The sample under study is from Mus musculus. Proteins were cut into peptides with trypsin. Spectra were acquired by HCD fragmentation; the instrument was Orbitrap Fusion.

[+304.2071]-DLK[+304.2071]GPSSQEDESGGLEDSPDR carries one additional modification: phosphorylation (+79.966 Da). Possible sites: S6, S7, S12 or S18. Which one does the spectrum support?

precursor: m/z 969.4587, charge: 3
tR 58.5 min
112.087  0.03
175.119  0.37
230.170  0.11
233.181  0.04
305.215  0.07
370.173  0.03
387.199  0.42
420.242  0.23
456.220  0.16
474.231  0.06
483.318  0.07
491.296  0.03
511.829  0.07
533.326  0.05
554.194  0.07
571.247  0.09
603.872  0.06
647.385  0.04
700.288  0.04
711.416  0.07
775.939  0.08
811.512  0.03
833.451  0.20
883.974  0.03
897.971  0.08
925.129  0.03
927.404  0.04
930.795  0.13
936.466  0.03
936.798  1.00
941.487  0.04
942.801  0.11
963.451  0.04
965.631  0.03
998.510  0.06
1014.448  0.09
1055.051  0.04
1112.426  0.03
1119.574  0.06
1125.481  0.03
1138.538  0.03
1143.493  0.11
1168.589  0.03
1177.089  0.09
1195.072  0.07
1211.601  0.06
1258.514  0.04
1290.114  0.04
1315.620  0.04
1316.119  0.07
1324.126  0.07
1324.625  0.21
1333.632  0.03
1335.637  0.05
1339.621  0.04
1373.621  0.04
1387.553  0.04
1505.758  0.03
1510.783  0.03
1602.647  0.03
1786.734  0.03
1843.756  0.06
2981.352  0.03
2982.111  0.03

y4 at 554.194, b14^2 at 998.510 and b17^2 at 1177.089 will fit S18 but will not fit S12. The ions b10^2 at 833.451, b11^2 at 897.971 and b17^2 at 1177.089 fit S18 and not S7. What is seen for b10^2 at 833.451, b11^2 at 897.971 and b17^2 at 1177.089 fits S18 and does not fit S6. The modified residue is S18: [+304.2071]-DLK[+304.2071]GPSSQEDESGGLEDS[+79.9663]PDR.

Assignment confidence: almost certain
Explained peaks:
* 112.087 = R-NH3 immonium
* 175.119 = y1
* 305.215 = tag ion
* 370.173 = y3-NH3
* 387.199 = y3
* 420.242 = b1
* 456.220 = y4-H3PO4
* 483.318 = b3^2
* 511.829 = b4^2
* 533.326 = b2
* 554.194 = y4
* 571.247 = y5-H3PO4
* 603.872 = b6^2
* 647.385 = b7^2
* 700.288 = y6-H3PO4
* 711.416 = b8^2
* 775.939 = b9^2
* 833.451 = b10^2
* 897.971 = b11^2
* 936.798 = prec-H3PO4^3
* 941.487 = b12^2
* 963.451 = prec-H2O^3
* 965.631 = b3
* 998.510 = b14^2
* 1014.448 = y10-H3PO4
* 1055.051 = b15^2
* 1112.426 = y10
* 1119.574 = b16^2
* 1138.538 = y19-H3PO4^2
* 1143.493 = y11-H3PO4
* 1177.089 = b17^2
* 1195.072 = y20-H3PO4^2
* 1211.601 = b18-H3PO4^2
* 1258.514 = y12-H3PO4
* 1387.553 = y13-H3PO4
* 1602.647 = y15-H3PO4
* 1786.734 = y17-H3PO4
* 1843.756 = y18-H3PO4